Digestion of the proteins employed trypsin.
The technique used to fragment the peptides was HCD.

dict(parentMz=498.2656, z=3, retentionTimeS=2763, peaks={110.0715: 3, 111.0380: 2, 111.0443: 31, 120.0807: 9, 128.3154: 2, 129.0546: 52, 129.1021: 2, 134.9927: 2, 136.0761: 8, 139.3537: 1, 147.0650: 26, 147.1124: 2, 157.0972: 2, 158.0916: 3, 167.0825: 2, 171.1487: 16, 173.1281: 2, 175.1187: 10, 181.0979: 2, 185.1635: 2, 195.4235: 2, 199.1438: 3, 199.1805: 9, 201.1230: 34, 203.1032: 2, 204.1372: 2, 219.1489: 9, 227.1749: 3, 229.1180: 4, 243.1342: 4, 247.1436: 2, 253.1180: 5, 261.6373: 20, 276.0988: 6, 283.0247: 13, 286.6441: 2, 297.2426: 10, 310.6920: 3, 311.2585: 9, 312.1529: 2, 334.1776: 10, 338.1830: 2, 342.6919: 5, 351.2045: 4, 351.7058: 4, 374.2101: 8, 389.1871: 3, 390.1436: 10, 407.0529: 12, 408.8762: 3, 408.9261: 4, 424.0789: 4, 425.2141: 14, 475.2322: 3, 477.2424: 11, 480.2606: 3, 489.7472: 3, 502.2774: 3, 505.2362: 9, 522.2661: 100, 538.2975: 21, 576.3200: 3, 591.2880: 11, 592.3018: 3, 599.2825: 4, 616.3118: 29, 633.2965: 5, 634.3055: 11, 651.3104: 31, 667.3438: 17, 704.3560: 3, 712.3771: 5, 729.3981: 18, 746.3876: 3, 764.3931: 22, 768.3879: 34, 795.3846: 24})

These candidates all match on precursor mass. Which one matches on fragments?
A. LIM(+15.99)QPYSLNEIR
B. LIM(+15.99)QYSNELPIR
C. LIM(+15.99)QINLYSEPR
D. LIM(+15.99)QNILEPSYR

Option: D; peptide: LIM(+15.99)QNILEPSYR.

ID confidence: 0.99
Peak assignments: 175.1187 y1; 338.1830 y2; 425.2141 y3; 522.2661 y4; 261.6373 y4++; 651.3104 y5; 764.3931 y6; 227.1749 b2; 374.2101 b3; 616.3118 b5; 729.3981 b6; 158.0916 y1-NH3; 505.2362 y4-NH3; 633.2965 y5-H2O; 746.3876 y6-H2O; 599.2825 b5-NH3; 199.1805 a2; 389.1871 int(IM(+15.99)Q); 390.1436 int(M(+15.99)QN); 136.0761 Y immonium